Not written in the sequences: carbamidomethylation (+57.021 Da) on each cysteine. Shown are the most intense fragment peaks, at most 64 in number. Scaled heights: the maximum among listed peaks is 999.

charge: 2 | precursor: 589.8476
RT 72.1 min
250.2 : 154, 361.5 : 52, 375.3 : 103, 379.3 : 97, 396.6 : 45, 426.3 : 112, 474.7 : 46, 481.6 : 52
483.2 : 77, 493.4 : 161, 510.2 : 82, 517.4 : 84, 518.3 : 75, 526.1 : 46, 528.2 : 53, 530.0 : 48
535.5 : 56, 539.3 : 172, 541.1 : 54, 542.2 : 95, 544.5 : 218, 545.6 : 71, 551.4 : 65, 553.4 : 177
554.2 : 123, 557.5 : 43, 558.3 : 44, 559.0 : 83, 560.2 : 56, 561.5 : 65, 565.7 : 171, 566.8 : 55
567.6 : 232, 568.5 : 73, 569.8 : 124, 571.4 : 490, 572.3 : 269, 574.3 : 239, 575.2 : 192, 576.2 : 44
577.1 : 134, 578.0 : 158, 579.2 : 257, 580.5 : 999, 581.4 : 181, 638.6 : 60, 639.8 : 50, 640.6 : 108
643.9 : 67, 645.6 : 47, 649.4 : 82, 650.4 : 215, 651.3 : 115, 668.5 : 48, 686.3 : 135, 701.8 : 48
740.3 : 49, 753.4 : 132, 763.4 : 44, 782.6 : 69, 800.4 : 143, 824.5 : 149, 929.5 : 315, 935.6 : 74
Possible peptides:
* GLALALFGGEPK(+6), probability 99%
Mods: a heavy SILAC label on K12 | Elemental formula: C49[13C]6H89N13O15 | Calculated mass: 1177.6802 Da | Mass error: +0.3 ppm | Share of listed intensity explained: 30% | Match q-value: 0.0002 | Protein's organism: Mus musculus | Stretches of unproven order: G1-L4, P11-K12
Fragment matches:
* 580.5 = parent-18^2
* 929.5 = b10
* 539.3 = b6
* 250.2 = y2
* 824.5 = y8
* 800.4 = b9
* 686.3 = b7
* 753.4 = y7
* 426.3 = b5
* 379.3 = y3
* 668.5 = b7-18

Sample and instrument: The sample material stems from Mus musculus. The sample: strain: TtT/GF; material: cultured cells; silac mix: vehicle (light) and TGFβ (heavy); fraction: fraction 12. Peptides were generated by digestion with trypsin. Measured on LTQ Orbitrap. Fragments were measured at unit resolution, so match them within 0.5 m/z.